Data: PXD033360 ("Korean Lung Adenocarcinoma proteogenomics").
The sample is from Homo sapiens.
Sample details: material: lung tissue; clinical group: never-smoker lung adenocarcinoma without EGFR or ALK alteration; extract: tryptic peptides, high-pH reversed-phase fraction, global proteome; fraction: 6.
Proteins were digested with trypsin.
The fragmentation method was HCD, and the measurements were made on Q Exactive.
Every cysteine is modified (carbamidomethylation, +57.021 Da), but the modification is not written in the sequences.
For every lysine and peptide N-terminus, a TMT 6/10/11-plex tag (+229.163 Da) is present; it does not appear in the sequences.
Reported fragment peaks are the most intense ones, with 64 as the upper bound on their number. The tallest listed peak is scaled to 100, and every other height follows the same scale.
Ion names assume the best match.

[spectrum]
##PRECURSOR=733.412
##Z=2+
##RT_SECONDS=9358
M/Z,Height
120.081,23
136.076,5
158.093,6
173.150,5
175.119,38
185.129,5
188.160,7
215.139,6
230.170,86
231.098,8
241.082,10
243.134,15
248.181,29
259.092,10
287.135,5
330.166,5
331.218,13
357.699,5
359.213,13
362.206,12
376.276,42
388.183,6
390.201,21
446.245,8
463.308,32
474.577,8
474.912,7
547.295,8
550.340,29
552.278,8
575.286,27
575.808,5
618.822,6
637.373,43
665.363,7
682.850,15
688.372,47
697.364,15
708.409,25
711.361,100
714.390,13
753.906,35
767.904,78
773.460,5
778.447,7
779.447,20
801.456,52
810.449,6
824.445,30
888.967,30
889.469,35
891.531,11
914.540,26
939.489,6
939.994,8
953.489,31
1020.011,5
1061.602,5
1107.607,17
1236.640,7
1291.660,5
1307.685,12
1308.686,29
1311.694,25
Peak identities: tag ion = 230.170; b5+ = 801.456; b4+ = 688.372; y1+ = 175.119; b3+ = 575.286; b6+ = 914.540; Imm-F = 120.081; y9+ = 1107.607; a1+ = 331.218; b1+ = 359.213; int. LFT = 362.206; y7+ = 891.531; b2+ = 446.245; a3+ = 547.295; y4+ = 552.278; y6+ = 778.447; y5+ = 665.363; y3-NH3+ = 388.183; y1-NH3+ = 158.093; int. SEL = 330.166; y2-NH3+ = 287.135; b7+ = 1061.602; a5+ = 773.460
Likeliest peptide: ESELLLFTER (99%)
Modified residues: only the fixed ones | Molecular formula: C63[13C]4H109N14[15N]O21 | Calculated monoisotopic mass: 1464.8027 Da | Share of listed intensity explained: 34% | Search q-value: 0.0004 | Source protein: Coiled-coil domain-containing protein 186 (CCDC186, Q7Z3E2) | Organism: Homo sapiens | Precursor neutral mass: 1464.809 Da | Residues the ladder does not order: T8-E9